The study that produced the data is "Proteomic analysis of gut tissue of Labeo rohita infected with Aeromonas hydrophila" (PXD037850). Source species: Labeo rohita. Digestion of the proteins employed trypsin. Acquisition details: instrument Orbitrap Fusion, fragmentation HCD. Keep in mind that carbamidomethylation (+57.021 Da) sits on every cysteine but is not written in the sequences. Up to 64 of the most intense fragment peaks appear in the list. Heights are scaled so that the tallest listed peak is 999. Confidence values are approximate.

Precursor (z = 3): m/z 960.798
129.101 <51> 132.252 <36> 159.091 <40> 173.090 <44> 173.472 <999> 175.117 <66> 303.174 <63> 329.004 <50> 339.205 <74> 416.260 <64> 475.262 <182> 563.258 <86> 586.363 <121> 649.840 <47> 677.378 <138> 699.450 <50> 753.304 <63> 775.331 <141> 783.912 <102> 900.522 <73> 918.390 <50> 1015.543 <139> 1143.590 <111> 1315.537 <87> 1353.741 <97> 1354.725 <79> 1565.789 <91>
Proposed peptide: DHPVNPDPGQEEPDPLQDNSIGLIQR, probability 0.90
Modifications: none | Chemical formula: C122H190N36O45 | Monoisotopic mass: 2879.3686 Da | Explained intensity: 42% | Bonds covered: 12 of 25 | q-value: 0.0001 | Measured neutral mass: 2879.372 Da | Order not shown by the fragments: D1-N5, P6-D7, P8-E12, P13-D14, P15-L16, N19-S20, G22-L23
Peak labels:
| m/z | ion |
|---|---|
| 775.331 | b7 |
| 1015.543 | y9 |
| 677.378 | y12²⁺ |
| 586.363 | y5 |
| 1143.590 | y10 |
| 1353.741 | y12 |
| 1565.789 | y14 |
| 1315.537 | b12 |
| 563.258 | b5 |
| 900.522 | y8 |
| 175.117 | y1 |
| 416.260 | y3 |
| 303.174 | y2 |
| 699.450 | y6 |